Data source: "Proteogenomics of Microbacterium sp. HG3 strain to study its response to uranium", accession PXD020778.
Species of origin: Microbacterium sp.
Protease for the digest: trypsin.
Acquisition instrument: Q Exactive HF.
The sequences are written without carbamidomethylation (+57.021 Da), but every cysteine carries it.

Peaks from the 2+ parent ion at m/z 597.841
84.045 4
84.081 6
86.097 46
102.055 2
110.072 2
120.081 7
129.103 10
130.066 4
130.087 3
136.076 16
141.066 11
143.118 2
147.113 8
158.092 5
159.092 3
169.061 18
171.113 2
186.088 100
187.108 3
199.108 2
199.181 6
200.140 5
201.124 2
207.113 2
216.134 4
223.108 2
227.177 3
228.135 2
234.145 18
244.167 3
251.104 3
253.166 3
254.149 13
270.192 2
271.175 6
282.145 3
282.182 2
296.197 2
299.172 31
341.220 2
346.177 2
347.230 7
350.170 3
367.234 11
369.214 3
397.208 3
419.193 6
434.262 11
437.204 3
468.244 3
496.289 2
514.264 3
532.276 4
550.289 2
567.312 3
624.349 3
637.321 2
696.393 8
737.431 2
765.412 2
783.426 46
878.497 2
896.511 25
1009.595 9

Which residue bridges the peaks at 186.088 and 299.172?
That is a gap of 113.084, so it matches leucine or isoleucine (L/I) (residue mass 113.084).

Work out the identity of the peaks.
147.11  y1 +K
234.15  y2 +S
347.23  y3 +L
434.26  y4 +S
696.39  y6 +VY
783.43  y7 +S
896.51  y8 +L
1009.60  y9 +L
186.09  b2 +AN
299.17  b3 +L
129.10  y1-H2O
130.09  y1-NH3
216.13  y2-H2O
765.41  y7-H2O
878.50  y8-H2O
169.06  b2-NH3
282.15  b3-NH3
158.09  a2
271.18  a3
187.11  internal SV
199.18  internal LL-CO
200.14  internal NL-CO
201.12  internal LS
223.11  internal YS-CO
227.18  internal LL
228.14  internal NL
251.10  internal YS
341.22  internal NLL
350.17  internal SVY
437.20  internal SVYS
84.08  immonium K-NH3
86.10  immonium L/I
136.08  immonium Y

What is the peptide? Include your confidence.
ANLLSVYSLSK
Conf.: confident

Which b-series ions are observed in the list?
b2 and b3.

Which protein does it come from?
Aminotransferase (dapC, A0AAJ5V954, Microbacterium maritypicum), residues 216 to 226; the same sequence is also encoded elsewhere (other genes: 1).

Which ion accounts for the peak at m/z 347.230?
At m/z 347.230 the ion is y3, which denotes the last 3 residues (LSK), charge 1+.

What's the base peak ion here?
It is b2 at m/z 186.088: the first 2 residues (AN), charge 1+.